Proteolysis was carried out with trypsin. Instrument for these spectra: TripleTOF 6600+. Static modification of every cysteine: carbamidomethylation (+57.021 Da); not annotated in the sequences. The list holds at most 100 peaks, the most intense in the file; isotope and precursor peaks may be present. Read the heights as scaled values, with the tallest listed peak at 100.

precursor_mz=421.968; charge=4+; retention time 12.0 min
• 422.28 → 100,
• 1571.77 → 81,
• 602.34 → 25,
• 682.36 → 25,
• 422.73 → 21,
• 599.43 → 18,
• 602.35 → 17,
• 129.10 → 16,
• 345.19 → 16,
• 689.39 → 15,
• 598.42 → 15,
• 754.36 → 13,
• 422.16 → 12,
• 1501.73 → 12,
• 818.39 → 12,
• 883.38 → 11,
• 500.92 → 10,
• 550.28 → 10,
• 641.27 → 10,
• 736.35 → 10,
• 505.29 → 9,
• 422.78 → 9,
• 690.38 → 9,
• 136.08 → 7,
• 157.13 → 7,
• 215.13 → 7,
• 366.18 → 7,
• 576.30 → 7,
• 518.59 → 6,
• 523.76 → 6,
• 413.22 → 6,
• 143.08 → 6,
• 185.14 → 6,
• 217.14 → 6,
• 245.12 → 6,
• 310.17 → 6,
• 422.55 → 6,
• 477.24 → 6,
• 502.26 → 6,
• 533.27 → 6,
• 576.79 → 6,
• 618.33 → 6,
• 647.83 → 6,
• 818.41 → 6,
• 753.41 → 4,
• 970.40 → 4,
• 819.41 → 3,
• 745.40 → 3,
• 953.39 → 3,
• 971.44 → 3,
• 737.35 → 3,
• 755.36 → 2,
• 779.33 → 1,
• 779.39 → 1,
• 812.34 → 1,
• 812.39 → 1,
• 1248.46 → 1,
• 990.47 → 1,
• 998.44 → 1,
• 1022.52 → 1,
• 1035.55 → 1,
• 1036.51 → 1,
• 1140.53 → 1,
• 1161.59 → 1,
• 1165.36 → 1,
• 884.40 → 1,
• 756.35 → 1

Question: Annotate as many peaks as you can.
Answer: internal AA 143.08, a2 157.13, y6(2+) 345.19, y12(3+) 477.24, y13(3+) 500.92, y4 505.29, y5 602.34, y6 689.39, b7-H2O 736.35, b7-H2O iso1 737.35, b7 754.36, b7 iso1 755.36, y7 818.41, y7 iso1 819.41, y10 1161.59, y14 1571.77

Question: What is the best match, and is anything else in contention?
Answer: IAAHMETIESPAMKR
Certainty: 99%

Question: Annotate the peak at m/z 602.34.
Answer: m/z 602.34 corresponds to y5, i.e. the last 5 residues (PAMKR), charge 1+.

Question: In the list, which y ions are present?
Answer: y4, y5, y6, y7, y10, y12, y13 and y14.

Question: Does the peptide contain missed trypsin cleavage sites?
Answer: Number missed: 1, directly after K14.

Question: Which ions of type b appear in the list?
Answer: b7.